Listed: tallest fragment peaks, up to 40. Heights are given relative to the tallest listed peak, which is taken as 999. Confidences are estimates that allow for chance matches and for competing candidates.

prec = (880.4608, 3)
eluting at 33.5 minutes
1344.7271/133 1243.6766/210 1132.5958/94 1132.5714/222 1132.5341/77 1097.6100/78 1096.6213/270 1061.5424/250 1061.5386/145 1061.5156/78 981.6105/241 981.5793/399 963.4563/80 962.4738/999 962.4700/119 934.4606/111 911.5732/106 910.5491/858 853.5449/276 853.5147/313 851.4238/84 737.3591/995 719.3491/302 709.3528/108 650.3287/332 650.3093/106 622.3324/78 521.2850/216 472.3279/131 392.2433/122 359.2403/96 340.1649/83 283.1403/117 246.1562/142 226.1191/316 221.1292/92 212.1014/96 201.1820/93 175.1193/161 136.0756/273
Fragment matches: {"175.1193": "y(1) +R", "246.1562": "y(2) +A", "359.2403": "y(3) +I", "472.3279": "y(4) +L", "853.5147": "y(8)", "910.5491": "y(9) +G", "981.5793": "y(10) +A", "1096.6213": "y(11) +D", "1243.6766": "y(12) +F", "622.3324": "y(12)++", "1344.7271": "y(13) +T", "392.2433": "b(1) +(itraq8)-S", "521.2850": "b(2) +E", "650.3287": "b(3) +E", "737.3591": "b(4) +S", "962.4738": "b(6) +PQ", "1061.5424": "b(7) +V", "1132.5714": "b(8) +A", "719.3491": "b(4)-H2O", "212.1014": "internal PN", "226.1191": "internal PQ", "283.1403": "internal PNA", "136.0756": "immonium Y"}
Hits:
1. (itraq8)-SEESPQVAYTFDAGPNAVLIAR - confident, 99%
PTMs: an iTRAQ 8-plex tag on the N-terminus
Calculated monoisotopic mass: 2638.3545 Da
Error: +2.3 ppm
Intensity explained: 78%
Neutral mass: 2638.361 Da

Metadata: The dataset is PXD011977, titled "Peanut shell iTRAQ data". Species of origin: Arachis hypogaea. Conditions of this sample: run type: fraction series; material: shell; extract: high-pH reversed-phase peptide fraction; itraq channels: mixed treatment conditions. Proteins were proteolysed with trypsin. The data come from TripleTOF 5600.